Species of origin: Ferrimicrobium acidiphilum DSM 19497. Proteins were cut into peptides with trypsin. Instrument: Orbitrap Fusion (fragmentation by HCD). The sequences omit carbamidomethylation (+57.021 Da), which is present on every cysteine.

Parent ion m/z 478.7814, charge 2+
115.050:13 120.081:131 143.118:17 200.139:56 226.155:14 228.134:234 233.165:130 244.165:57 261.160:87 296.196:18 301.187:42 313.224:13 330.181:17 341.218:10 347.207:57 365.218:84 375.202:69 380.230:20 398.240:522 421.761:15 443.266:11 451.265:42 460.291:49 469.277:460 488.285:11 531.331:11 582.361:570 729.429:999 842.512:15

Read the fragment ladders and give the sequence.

Precursor at m/z 478.7814 and 2+, hence neutral mass 955.548 Da.

In the y series, reading runs from the C-terminus and begins at water plus a proton (19.018):
y2 244.165: +225.147 = tentatively K + P, order unknown
y3 301.187: +57.022 = G
y4 398.240: +97.053 = P
y5 469.277: +71.037 = A
y6 582.361: +113.084 = L/I
y7 729.429: +147.068 = F
y8 842.512: +113.083 = L/I
What is left from the last y ion to MH+: 114.04 = perhaps N, or G + G

From the N-terminus, the b series, with one proton (1.007) as its origin:
b 115.050: +114.043 = perhaps N, or G + G
b 228.134: +113.084 = L/I
b 375.202: +147.068 = F
b 488.285: +113.083 = L/I

Partial sequence: {114.043}LFLAPG{225.147}. L stands for leucine or isoleucine, which have the same mass.

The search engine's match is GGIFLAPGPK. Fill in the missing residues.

Gap 114.043 -> GG (114.043)
Gap 225.147 -> PK (225.148)
Total: 955.549 Da calculated, 955.548 Da from the precursor.

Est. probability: 0.99
Peak assignments:
244.165  y2 +PK
301.187  y3 +G
398.240  y4 +P
469.277  y5 +A
582.361  y6 +L
729.429  y7 +F
365.218  y7 2+
842.512  y8 +I
421.761  y8 2+
115.050  b2 +GG
228.134  b3 +I
375.202  b4 +F
488.285  b5 +L
226.155  y2-H2O
380.230  y4-H2O
200.139  a3
347.207  a4
460.291  a5
233.165  internal IF-CO
261.160  internal IF
120.081  imm(F)